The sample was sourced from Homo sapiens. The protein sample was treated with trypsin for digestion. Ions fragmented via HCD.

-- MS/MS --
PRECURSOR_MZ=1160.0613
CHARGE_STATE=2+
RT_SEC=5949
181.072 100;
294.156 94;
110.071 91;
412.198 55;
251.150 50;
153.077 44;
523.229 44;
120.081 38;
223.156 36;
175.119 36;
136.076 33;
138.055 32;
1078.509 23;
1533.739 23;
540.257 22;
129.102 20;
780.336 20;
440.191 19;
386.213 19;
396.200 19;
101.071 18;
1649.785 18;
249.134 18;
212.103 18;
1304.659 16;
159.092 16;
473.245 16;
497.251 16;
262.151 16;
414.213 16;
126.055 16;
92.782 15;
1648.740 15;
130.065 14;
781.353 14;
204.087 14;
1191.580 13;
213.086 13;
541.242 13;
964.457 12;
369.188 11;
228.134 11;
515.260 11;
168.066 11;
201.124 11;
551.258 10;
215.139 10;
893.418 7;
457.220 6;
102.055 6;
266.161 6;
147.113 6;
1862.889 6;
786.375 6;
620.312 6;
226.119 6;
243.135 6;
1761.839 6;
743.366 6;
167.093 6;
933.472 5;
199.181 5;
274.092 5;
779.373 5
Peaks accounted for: 181.07 b(1); 294.16 b(2); 110.07 immonium H; 153.08 a(1); 120.08 immonium F; 175.12 y(1); 136.08 immonium Y; 1078.51 y(9); 1533.74 y(14); 540.26 b(4)-H2O; 780.34 y(6); 386.21 y(3); 212.10 PN internal; 1304.66 y(11); 473.25 y(4); 1191.58 y(10); 964.46 y(8); 369.19 y(3)-NH3; 228.13 IN internal; 215.14 TL internal; 893.42 y(7); 457.22 b(3); 266.16 a(2); 1862.89 y(17); 786.38 b(6); 620.31 y(5); 1761.84 y(16)
Candidate sequences:
  [Carbamyl]-HLYTLDGGDIINALC[Carbamidomethyl]FSPNR: secure
Modifications: carbamylation on the N-terminus and carbamidomethylation on C15
Elemental formula: C101H155N29O32S
Matched intensity: 53%
Bonds covered: 15 of 19
Order not shown by the fragments: L5-D6, G7-D9, P18-N19